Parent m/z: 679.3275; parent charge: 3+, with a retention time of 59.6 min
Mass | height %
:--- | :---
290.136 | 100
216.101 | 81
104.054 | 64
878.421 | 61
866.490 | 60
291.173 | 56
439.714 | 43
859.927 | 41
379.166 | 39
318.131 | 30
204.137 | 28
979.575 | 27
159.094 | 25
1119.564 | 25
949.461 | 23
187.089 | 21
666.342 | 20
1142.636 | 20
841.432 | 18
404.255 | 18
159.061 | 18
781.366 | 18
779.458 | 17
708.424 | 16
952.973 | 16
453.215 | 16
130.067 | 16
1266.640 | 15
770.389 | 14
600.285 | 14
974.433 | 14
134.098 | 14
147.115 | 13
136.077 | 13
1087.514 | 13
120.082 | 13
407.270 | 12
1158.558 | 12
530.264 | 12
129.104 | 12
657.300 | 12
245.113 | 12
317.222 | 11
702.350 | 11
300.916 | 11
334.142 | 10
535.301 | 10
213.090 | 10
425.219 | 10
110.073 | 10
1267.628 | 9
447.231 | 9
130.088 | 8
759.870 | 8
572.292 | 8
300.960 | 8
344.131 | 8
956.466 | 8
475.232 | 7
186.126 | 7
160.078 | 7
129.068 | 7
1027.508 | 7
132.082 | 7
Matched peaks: 104.05: immonium M | 110.07: immonium H | 120.08: immonium F | 129.10: y1-H2O | 130.09: y1-NH3 | 147.12: y1 | 159.09: immonium W | 186.13: y2-H2O | 204.14: y2 | 213.09: int PD | 290.14: a2 | 317.22: y3 | 318.13: b2 | 344.13: int PDM | 404.26: y4 | 439.71: y8++ | 453.22: int SIDH | 475.23: y9++ | 535.30: y5 | 666.34: y6 | 702.35: y13++ | 759.87: y14++ | 781.37: y7 | 859.93: y16++ | 878.42: y8 | 949.46: y9 | 952.97: y17++ | 974.43: b8 | 1087.51: b9 | 1119.56: y11 | 1158.56: b10 | 1266.64: y12
ID: MWSIDHFGIAPDMMSIGK
Confidence in the match: 99%
Lower-ranked matches: none
Elemental formula: C91H138N22O25S3
Calculated monoisotopic mass: 2034.9366 Da
Cleavages seen: 16 of 17
Neutral mass: 2034.961 Da

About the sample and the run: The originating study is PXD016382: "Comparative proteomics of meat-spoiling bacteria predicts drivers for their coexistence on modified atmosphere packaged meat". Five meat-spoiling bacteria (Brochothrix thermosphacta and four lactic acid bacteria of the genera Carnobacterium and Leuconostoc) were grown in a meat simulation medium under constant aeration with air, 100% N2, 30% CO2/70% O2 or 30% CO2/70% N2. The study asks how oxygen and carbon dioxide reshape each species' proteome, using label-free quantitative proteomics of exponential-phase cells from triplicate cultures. Sample conditions: material: bacterial cells; medium: meat simulation medium; time: exponential growth phase. Proteolytic enzyme: trypsin. Acquisition details: instrument Q Exactive HF-X, fragmentation HCD.